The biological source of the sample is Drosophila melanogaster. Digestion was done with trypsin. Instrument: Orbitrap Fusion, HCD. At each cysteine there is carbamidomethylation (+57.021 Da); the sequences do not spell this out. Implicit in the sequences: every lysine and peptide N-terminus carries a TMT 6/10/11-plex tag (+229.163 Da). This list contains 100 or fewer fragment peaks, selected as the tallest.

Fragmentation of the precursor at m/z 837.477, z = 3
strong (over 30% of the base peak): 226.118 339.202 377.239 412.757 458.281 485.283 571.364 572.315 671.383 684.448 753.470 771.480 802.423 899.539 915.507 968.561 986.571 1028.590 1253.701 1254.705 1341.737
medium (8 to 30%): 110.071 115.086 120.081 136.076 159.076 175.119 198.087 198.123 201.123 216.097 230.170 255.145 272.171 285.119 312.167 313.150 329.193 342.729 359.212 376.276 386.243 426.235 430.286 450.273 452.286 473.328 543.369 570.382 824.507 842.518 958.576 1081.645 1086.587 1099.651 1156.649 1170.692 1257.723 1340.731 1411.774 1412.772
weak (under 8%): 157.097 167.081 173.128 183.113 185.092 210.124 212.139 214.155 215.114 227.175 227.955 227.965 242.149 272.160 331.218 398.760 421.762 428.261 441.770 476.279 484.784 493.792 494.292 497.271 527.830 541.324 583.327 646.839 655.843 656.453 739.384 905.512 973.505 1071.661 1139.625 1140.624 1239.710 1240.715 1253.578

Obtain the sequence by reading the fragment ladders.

Precursor m/z 837.477 at 3+ works out to 2509.409 Da neutral mass.

y series, C-terminal residue first, counted from water plus a proton (19.018):
y1 175.119: +156.101 = R
y2 272.171: +97.052 = P
y3 329.193: +57.022 = G
y4 428.261: +99.068 = V
y5 485.283: +57.022 = G
y6 572.315: +87.032 = S
y7 671.383: +99.068 = V
y8 802.423: +131.040 = M
y9 915.507: +113.084 = L/I
y10 1028.590: +113.083 = L/I
y11 1156.649: +128.059 = Q
y12 1253.701: +97.052 = P
y13 1340.731: +87.030 = S
y14 1411.774: +71.043 = A
From the end of the y ladder to the whole peptide (MH+): 1098.64 = a gap, not read here

b ions, from the N-terminus, starting at a proton (1.007):
b1 359.212: +358.205 = E with the terminal +229.16
b2 458.281: +99.069 = V
b3 571.364: +113.083 = L/I
b4 684.448: +113.084 = L/I
b5 771.480: +87.032 = S
b6 842.518: +71.038 = A
b7 899.539: +57.021 = G
b8 986.571: +87.032 = S
b9 1099.651: +113.080 = L/I
b10 1170.692: +71.041 = A
b11 1257.723: +87.031 = S

The matching sequence is EVILSAGSLASPQLLMVSGVGPR, which has a calculated mass of 2509.414 Da. The masses do not tell L from I, so that choice is not read from the ladders.

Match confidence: high, 99%
Fragment matches: 157.097 (int. GV), 159.076 (int. SA), 167.081 (int. SP-18), 173.128 (int. LS-28), 175.119 (y1), 183.113 (int. LS-18), 185.092 (int. SP), 198.087 (int. SAG-18), 198.123 (int. PQ-28), 201.123 (int. LS), 214.155 (int. QL-28), 216.097 (int. SAG), 226.118 (int. PQ), 227.175 (int. IL), 230.170 (intact tag), 242.149 (int. QL), 255.145 (y2-17), 272.160 (int. LSA), 272.171 (y2), 312.167 (y3-17), 313.150 (int. SPQ), 329.193 (y3), 331.218 (a1), 339.202 (int. PQL), 359.212 (b1), 426.235 (int. SPQL), 428.261 (y4), 430.286 (a2), 452.286 (int. PQLL), 458.281 (b2), 485.283 (y5), 543.369 (a3), 571.364 (b3), 572.315 (y6), 583.327 (int. PQLLM), 656.453 (a4), 671.383 (y7), 684.448 (b4), 753.470 (b5-18), 771.480 (b5), 802.423 (y8), 824.507 (b6-18), 842.518 (b6), 899.539 (b7), 915.507 (y9), 958.576 (a8), 968.561 (b8-18), 986.571 (b8), 1028.590 (y10), 1071.661 (a9), 1081.645 (b9-18), 1099.651 (b9), 1139.625 (y11-17), 1140.624 (y11-17 iso1), 1156.649 (y11), 1170.692 (b10), 1239.710 (b11-18), 1253.701 (y12), 1254.705 (y12 iso1), 1257.723 (b11), 1340.731 (y13), 1341.737 (y13 iso1), 1411.774 (y14), 1412.772 (y14 iso1)